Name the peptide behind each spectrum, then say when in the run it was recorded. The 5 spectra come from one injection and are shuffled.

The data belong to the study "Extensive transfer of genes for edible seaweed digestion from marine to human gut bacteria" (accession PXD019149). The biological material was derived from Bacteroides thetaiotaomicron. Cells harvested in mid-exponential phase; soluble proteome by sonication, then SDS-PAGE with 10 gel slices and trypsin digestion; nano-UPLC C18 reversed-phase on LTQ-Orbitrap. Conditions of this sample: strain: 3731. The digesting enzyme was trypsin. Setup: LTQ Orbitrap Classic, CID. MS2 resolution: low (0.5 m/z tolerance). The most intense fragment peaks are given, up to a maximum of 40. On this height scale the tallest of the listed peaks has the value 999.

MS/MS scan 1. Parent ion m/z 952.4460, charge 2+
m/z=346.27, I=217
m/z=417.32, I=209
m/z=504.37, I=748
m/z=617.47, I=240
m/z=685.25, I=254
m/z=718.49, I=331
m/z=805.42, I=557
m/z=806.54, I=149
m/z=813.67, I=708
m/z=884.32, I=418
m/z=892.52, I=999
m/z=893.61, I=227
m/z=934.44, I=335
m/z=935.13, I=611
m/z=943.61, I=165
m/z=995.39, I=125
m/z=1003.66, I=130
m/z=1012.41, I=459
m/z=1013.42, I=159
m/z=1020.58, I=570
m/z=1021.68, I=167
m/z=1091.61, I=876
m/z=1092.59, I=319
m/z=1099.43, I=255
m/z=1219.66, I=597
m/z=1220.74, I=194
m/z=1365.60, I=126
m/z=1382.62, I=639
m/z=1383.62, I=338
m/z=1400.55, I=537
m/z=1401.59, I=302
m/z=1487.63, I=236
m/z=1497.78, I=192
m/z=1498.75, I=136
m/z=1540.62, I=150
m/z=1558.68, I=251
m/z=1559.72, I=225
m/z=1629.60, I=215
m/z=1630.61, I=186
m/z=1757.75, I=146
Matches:
* MFQDYQAQSSTLSAAQK: secure, 99%
Peak annotations: 346.27 [y3] | 417.32 [y4] | 504.37 [y5] | 617.47 [y6] | 685.25 [b5] | 718.49 [y7] | 805.42 [y8] | 806.54 [y8 iso1] | 813.67 [y15^2] | 884.32 [b7] | 892.52 [y9] | 893.61 [y9 iso1] | 943.61 [p-H2O^2] | 995.39 [b8-NH3] | 1012.41 [b8] | 1013.42 [b8 iso1] | 1020.58 [y10] | 1021.68 [y10 iso1] | 1091.61 [y11] | 1092.59 [y11 iso1] | 1099.43 [b9] | 1219.66 [y12] | 1220.74 [y12 iso1] | 1365.60 [y13-NH3] | 1382.62 [y13] | 1383.62 [y13 iso1] | 1400.55 [b12] | 1401.59 [b12 iso1] | 1487.63 [b13] | 1497.78 [y14] | 1498.75 [y14 iso1] | 1540.62 [b14-H2O] | 1558.68 [b14] | 1559.72 [b14 iso1] | 1629.60 [b15] | 1630.61 [b15 iso1] | 1757.75 [b16]
Recorded at 44.5 min

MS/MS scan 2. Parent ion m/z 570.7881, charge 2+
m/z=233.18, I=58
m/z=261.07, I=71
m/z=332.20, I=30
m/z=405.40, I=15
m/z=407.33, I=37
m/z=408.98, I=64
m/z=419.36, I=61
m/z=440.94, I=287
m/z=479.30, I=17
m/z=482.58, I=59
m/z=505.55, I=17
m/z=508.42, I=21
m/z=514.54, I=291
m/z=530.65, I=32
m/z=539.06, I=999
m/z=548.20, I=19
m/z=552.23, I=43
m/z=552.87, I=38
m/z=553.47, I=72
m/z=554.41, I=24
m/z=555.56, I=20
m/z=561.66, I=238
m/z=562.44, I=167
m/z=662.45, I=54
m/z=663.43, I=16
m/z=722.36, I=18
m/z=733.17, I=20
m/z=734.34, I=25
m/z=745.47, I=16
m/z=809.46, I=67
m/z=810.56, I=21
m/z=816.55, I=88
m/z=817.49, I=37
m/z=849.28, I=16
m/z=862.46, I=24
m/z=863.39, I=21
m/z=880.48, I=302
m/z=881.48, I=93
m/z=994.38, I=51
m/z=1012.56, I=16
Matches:
* IFAM[Oxidation]NESGKK: secure, 99%
Peak annotations: 233.18 [a2] | 261.07 [b2] | 419.36 [y4] | 440.94 [y8^2] | 479.30 [b4] | 514.54 [y9^2] | 561.66 [p-H2O^2] | 662.45 [y6] | 663.43 [y6 iso1] | 722.36 [b6] | 862.46 [y8-H2O] | 880.48 [y8] | 881.48 [y8 iso1] | 994.38 [b9]
Recorded at 13.8 min

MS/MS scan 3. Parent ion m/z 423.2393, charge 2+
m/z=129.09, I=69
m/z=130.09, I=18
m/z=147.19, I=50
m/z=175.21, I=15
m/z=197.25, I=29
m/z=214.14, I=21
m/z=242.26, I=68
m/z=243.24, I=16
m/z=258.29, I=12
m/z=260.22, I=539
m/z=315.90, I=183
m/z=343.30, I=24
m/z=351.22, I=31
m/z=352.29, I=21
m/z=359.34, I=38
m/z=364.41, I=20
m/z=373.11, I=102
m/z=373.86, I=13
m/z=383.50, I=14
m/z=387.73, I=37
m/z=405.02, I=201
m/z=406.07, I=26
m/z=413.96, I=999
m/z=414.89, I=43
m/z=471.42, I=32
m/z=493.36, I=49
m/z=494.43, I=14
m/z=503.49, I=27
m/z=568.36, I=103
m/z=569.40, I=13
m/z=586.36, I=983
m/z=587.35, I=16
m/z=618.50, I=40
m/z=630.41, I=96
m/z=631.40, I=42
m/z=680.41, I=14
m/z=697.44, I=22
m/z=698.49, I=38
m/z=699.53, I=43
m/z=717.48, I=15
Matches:
* AGVDKDLK: secure, 99%
Peak annotations: 129.09 [b2] | 147.19 [y1] | 242.26 [y2-H2O] | 260.22 [y2] | 343.30 [b4] | 359.34 [y6^2] | 413.96 [p-H2O^2] | 471.42 [b5] | 503.49 [y4] | 568.36 [b6-H2O] | 586.36 [b6] | 587.35 [b6 iso1] | 618.50 [y5]
Recorded at 9.6 min

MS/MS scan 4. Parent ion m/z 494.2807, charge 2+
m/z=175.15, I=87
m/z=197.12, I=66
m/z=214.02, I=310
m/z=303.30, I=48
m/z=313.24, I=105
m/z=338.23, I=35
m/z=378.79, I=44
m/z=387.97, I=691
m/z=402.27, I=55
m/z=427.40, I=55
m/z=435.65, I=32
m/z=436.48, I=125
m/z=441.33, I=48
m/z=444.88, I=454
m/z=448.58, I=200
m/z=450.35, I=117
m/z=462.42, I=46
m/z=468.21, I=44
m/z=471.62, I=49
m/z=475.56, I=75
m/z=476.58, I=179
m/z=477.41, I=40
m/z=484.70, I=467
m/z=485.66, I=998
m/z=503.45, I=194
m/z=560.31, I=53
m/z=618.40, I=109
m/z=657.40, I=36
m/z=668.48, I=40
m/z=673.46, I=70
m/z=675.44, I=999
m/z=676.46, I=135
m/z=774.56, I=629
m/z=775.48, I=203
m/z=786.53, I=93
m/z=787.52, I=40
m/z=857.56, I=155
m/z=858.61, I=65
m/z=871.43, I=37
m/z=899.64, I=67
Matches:
* VNVGDTVKR: secure, 99%
Peak annotations: 175.15 [y1] | 197.12 [b2-NH3] | 214.02 [b2] | 303.30 [y2] | 313.24 [b3] | 338.23 [y6^2] | 387.97 [y7^2] | 402.27 [y3] | 444.88 [y8^2] | 468.21 [b5-NH3] | 485.66 [p-H2O^2] | 503.45 [y4] | 618.40 [y5] | 668.48 [b7-NH3] | 675.44 [y6] | 676.46 [y6 iso1] | 774.56 [y7] | 775.48 [y7 iso1] | 871.43 [y8-NH3]
Recorded at 18.5 min

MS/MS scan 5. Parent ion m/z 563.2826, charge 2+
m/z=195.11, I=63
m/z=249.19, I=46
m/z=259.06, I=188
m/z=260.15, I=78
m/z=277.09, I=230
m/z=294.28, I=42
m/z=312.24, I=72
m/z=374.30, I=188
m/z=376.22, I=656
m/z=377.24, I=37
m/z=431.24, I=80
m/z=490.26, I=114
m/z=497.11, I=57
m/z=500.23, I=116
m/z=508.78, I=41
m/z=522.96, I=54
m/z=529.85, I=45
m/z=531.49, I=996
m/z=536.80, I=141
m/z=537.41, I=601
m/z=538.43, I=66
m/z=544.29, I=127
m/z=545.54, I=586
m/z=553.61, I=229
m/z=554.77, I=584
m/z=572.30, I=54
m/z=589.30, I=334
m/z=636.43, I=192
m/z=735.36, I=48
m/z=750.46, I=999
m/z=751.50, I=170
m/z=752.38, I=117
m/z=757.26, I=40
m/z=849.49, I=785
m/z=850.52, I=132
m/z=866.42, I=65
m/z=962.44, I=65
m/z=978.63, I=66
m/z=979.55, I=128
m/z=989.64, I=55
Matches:
* M[Oxidation]EVNVYNIK: secure, 99%
Peak annotations: 249.19 [a2] | 259.06 [b2-H2O] | 277.09 [b2] | 374.30 [y3] | 376.22 [b3] | 377.24 [b3 iso1] | 490.26 [b4] | 537.41 [y4] | 538.43 [y4 iso1] | 554.77 [p-H2O^2] | 572.30 [b5-NH3] | 589.30 [b5] | 636.43 [y5] | 735.36 [b6-NH3] | 750.46 [y6] | 751.50 [y6 iso1] | 752.38 [b6] | 849.49 [y7] | 850.52 [y7 iso1] | 866.42 [b7] | 962.44 [b8-NH3] | 978.63 [y8] | 979.55 [b8]
Recorded at 37.2 min